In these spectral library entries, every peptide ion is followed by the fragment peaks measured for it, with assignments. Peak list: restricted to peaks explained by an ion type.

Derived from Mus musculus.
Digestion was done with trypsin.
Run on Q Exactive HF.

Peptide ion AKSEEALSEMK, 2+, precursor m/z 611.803
104.053 (2) "Imm-M"
129.102 (100) "y_1-H2O+"
147.113 (10) "y_1+"
200.140 (20) "b_2+"
278.153 (14) "y_2+"
304.161 (28) "y_5++"
494.227 (10) "y_4+"
576.282 (8) "y_10++"
602.794 (7) "p-H2O++"
678.348 (4) "y_6+"
807.390 (8) "y_7+"
936.433 (4) "y_8+"
1005.454 (3) "y_9-H2O+"
1023.466 (48) "y_9+"
Probability correct: 0.99

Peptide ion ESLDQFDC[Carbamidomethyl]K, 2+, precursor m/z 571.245
102.055 (28) "a_1+"
120.081 (30) "Imm-F"
129.102 (56) "y_1-H2O+"
130.086 (18) "y_1-NH3+"
147.113 (67) "y_1+"
173.128 (15) "int(SL-CO)"
189.087 (17) "a_2+"
199.071 (31) "b_2-H2O+"
201.123 (16) "int(SL)"
217.082 (9) "b_2+"
229.118 (11) "int(LD)"
244.092 (18) "int(DQ)"
307.144 (100) "y_2+"
312.154 (15) "b_3-H2O+"
357.177 (12) "int(LDQ)"
422.169 (42) "y_3+"
569.238 (48) "y_4+"
680.268 (17) "y_5-NH3+"
697.294 (18) "y_5+"
812.321 (57) "y_6+"
Probability correct: 0.99

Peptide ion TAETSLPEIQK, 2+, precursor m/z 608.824
101.071 (17) "Imm-Q"
102.055 (10) "Imm-E"
129.102 (19) "y_1-H2O+"
130.086 (12) "y_1-NH3+"
145.097 (85) "a_2+"
147.113 (15) "y_1+"
171.076 (3) "int(TS-H2O)"
173.092 (80) "b_2+"
173.128 (15) "int(SL-CO)"
183.113 (3) "int(SL-H2O)"
189.086 (4) "int(TS)"
201.087 (4) "int(AE)"
201.123 (12) "int(SL)"
227.102 (13) "int(PE)"
242.150 (4) "int(IQ)"
257.160 (4) "y_2-H2O+"
258.145 (14) "y_2-NH3+"
275.171 (16) "y_2+"
284.124 (4) "b_3-H2O+"
302.135 (25) "b_3+"
340.186 (12) "int(LPE)"
388.255 (16) "y_3+"
468.244 (14) "int(PEIQ)"
472.205 (4) "b_5-H2O+"
614.351 (100) "y_5+"
727.432 (15) "y_6+"
814.467 (29) "y_7+"
915.516 (35) "y_8+"
1044.554 (25) "y_9+"
Probability correct: 0.99

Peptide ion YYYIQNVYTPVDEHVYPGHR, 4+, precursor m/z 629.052
101.071 (4) "Imm-Q"
110.072 (8) "Imm-H"
136.076 (100) "Imm-Y"
169.133 (6) "int(PV-CO)"
175.119 (24) "y_1+"
197.128 (7) "int(PV)"
299.139 (35) "a_2+"
312.155 (6) "int(PVD)"
327.134 (24) "b_2+"
405.213 (5) "int(YIQ)"
441.200 (5) "int(PVDE)"
466.253 (38) "y_4+"
490.195 (14) "b_3+"
555.258 (5) "y_9++"
604.797 (5) "y_10++"
653.321 (60) "y_11++"
703.843 (14) "y_12++"
728.382 (8) "y_6+"
731.340 (6) "b_5+"
785.372 (22) "y_13++"
845.383 (5) "b_6+"
865.443 (6) "y_7+"
994.479 (6) "y_8+"
1109.512 (8) "y_9+"
Probability correct: 0.99

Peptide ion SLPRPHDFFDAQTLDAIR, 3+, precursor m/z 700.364
110.072 (14) "Imm-H"
120.081 (50) "Imm-F"
173.128 (100) "a_2+"
175.119 (26) "y_1+"
201.123 (32) "b_2+"
359.239 (13) "y_3+"
402.211 (15) "b_7++"
474.266 (11) "y_4+"
475.745 (15) "b_8++"
587.349 (13) "y_5+"
603.298 (13) "int(PRPHD)"
606.792 (30) "b_10++"
670.374 (8) "b_6-H2O+"
799.420 (8) "y_7-NH3+"
803.411 (9) "b_7+"
816.453 (21) "y_7+"
941.470 (8) "y_16-NH3++"
949.981 (42) "y_16++"
1002.518 (26) "y_9+"
Probability correct: 0.99

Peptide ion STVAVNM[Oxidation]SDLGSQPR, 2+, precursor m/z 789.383
175.118 (21) "y_1+"
270.145 (42) "b_3-H2O+"
272.172 (24) "y_2+"
288.155 (25) "b_3+"
359.193 (69) "b_4+"
544.286 (28) "y_5+"
657.367 (34) "y_6+"
1120.499 (100) "y_10+"
1219.564 (30) "y_11+"
Probability correct: 0.99